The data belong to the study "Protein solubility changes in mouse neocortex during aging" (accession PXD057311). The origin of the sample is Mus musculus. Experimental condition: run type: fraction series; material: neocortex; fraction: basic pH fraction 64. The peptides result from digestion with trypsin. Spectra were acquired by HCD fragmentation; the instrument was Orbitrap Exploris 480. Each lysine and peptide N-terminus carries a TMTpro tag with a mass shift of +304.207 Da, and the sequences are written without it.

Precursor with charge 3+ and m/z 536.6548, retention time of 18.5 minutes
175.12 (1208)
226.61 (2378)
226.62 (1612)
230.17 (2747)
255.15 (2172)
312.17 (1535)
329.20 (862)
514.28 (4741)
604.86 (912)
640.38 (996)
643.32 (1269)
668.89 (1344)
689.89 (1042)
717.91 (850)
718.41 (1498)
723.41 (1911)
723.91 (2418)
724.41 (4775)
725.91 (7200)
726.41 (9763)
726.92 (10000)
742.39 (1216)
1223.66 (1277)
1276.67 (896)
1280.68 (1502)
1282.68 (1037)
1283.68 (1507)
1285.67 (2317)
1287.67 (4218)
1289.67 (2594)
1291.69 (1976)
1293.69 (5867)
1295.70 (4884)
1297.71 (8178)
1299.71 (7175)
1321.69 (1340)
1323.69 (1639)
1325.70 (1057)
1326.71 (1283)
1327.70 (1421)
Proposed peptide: EKVEGGAGPR
Confidence: 90%
Monoisotopic mass: 1606.9288 Da; Explained intensity: 14%; Cleavages seen: 7 of 9; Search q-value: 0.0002; Source protein: MAP kinase-activating death domain protein (Madd, Q80U28); Position in protein: 107-116; Protein's organism: Mus musculus; Neutral mass: 1606.943 Da
Fragment annotation:
175.12	y1
329.20	y3
514.28	y6
643.32	y7
742.39	y8
604.86	b6^2
640.38	b7^2
668.89	b8^2
255.15	y2-NH3
312.17	y3-NH3